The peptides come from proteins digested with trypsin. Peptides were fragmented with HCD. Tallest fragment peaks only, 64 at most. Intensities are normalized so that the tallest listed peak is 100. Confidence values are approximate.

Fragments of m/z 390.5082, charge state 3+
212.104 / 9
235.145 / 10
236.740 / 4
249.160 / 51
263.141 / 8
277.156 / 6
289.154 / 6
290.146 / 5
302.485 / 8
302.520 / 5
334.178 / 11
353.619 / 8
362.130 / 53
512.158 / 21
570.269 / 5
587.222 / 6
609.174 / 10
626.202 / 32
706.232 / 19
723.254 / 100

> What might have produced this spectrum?
AVYLPNC(cys)DR - 90%

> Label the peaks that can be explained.
212.104 (int. PN) | 235.145 (int. VY-CO) | 249.160 (int. YL-CO) | 263.141 (int. VY) | 277.156 (int. YL) | 290.146 (y(2)) | 334.178 (b(3)) | 353.619 (y(5)-NH3²⁺) | 362.130 (y(5)²⁺) | 512.158 (y(3)) | 609.174 (y(4)-NH3) | 626.202 (y(4)) | 706.232 (y(5)-NH3) | 723.254 (y(5))

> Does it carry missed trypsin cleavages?
Missed sites: 0.

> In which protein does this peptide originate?
Insulin-like growth factor-binding protein 5 (IGFBP5, P24593), residues 213 to 221.

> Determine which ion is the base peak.
At m/z 723.254 the ion is y(5), which denotes the last 5 residues (PNCDR), charge 1+.